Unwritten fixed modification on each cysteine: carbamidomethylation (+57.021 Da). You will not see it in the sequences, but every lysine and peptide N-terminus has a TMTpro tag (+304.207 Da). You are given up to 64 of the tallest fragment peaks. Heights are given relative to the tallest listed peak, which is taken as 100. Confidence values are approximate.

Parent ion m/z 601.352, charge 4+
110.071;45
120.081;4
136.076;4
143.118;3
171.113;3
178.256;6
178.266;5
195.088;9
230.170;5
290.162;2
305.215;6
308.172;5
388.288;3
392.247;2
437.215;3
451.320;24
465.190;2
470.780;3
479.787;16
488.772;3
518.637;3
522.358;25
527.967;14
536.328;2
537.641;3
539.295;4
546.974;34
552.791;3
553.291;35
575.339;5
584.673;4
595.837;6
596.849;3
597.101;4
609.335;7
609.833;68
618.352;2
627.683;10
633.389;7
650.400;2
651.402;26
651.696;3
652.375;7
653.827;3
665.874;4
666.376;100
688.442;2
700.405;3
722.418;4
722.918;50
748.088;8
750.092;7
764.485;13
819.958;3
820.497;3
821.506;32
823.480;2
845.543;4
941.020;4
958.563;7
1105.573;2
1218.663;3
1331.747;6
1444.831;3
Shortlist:
* RQGAVCELLIHGLEAK | secure
Monoisotopic mass: 2401.3761 Da
Bond coverage: 10 of 15
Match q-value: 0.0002
From protein: Obscurin (Obscn, A2AAJ9)
Location: 5064-5079
Species: Mus musculus
Residues whose order the peaks leave open: R1-C6
What each peak is:
451.32 y1
522.36 y2
651.40 y3
764.49 y4
821.51 y5
958.56 y6
479.79 y6++
536.33 y7++
488.77 b6++
1105.57 b7
553.29 b7++
1218.66 b8
609.83 b8++
1331.75 b9
666.38 b9++
1444.83 b10
722.92 b10++
527.97 b11+++
819.96 b12++
546.97 b12+++
584.67 b13+++
941.02 b14++
627.68 b14+++
633.39 y3-H2O
470.78 y6-H2O++
700.41 b4-NH3
596.85 precursor-H2O++++
597.10 precursor-NH3++++
143.12 int AV-CO
171.11 int AV
195.09 int HG
308.17 int IHG
437.22 int HGLE
110.07 Imm-H
305.22 intact tag

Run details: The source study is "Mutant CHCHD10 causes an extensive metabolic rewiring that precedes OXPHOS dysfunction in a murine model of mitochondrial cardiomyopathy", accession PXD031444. Organism: Mus musculus. enzyme=trypsin. The peptide ions were fragmented by HCD; the mass spectrometer was Orbitrap Fusion Lumos.